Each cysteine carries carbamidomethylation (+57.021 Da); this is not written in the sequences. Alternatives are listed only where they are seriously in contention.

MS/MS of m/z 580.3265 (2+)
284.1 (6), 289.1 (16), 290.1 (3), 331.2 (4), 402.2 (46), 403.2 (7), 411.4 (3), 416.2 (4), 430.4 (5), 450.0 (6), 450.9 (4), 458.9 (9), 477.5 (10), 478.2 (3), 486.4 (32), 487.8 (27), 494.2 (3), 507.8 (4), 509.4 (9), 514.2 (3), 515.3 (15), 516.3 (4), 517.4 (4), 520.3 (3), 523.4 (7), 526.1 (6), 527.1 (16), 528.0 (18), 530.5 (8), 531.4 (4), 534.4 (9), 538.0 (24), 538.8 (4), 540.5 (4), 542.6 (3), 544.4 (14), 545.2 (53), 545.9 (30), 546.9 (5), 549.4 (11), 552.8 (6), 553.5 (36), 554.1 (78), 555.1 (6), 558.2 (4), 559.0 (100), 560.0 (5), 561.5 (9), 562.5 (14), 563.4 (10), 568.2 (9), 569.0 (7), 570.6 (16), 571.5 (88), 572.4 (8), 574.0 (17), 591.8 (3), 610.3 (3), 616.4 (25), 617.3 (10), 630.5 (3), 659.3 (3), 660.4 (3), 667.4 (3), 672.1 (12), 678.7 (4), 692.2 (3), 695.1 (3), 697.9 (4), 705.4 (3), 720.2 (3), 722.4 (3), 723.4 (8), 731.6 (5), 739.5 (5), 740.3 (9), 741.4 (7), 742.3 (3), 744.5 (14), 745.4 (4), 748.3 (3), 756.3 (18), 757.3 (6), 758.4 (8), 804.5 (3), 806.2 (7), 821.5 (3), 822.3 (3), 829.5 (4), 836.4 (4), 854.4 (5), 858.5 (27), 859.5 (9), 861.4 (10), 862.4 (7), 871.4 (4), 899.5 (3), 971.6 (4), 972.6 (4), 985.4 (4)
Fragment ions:
y2 +NR: 289.1
y3 +I: 402.2
y4 +I: 515.3
y5 +T: 616.4
y6 +Q: 744.5
y7 +N: 858.5
y8 +L: 971.6
y8++: 486.4
b4: 416.2
b5 +Q: 544.4
b7 +TI: 758.4
b8 +I: 871.4
b3-H2O: 284.1
b7-H2O: 740.3
parent-H2O++: 571.5
y3 isotope: 403.2
y4 isotope: 516.3
y5 isotope: 617.3
y6 isotope: 745.4
y7 isotope: 859.5
Top hit: TSLNQTIINR (99%)
Mods: none; Formula: C48H86N16O17; Error: +2.4 ppm

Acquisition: Sample species: Eubacterium limosum. Protease: trypsin. These spectra were measured on Orbitrap Fusion. Fragment masses are of low resolution, good to about 0.5 m/z.